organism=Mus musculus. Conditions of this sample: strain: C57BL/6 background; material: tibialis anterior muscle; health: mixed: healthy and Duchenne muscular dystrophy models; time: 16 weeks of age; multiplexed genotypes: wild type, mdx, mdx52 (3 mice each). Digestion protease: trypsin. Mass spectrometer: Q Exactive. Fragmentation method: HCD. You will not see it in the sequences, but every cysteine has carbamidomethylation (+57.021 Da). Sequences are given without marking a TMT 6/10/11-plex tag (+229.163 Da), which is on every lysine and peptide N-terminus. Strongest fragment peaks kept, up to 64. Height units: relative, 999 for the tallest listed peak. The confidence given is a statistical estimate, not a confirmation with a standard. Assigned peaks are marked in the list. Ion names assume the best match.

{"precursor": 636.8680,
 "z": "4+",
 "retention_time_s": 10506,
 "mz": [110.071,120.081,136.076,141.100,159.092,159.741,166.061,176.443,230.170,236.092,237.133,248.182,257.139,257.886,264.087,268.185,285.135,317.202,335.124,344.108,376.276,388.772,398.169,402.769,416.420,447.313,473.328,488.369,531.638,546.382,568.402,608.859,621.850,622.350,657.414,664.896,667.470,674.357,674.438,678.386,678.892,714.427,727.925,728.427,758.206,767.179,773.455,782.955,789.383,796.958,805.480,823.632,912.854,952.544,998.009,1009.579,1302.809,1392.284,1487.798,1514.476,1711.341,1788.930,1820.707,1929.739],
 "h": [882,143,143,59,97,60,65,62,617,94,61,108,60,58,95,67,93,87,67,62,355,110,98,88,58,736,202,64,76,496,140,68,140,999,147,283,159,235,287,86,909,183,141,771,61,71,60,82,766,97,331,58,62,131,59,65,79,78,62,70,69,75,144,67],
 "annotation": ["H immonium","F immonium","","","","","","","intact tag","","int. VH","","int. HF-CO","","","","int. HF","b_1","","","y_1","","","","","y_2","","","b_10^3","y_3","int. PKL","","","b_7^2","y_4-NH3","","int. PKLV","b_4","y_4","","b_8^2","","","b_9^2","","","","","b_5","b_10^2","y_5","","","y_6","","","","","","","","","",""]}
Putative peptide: SLEDDPKLVHFMQVAK (0.99)
Modified residues: only the fixed ones; Molecular formula: C107[13C]12H193N24[15N]3O31S; Calculated mass: 2543.4390 Da; Backbone bonds with an ion: 12 of 15; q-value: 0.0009; Order taken from the database: L2-D4, P6-K7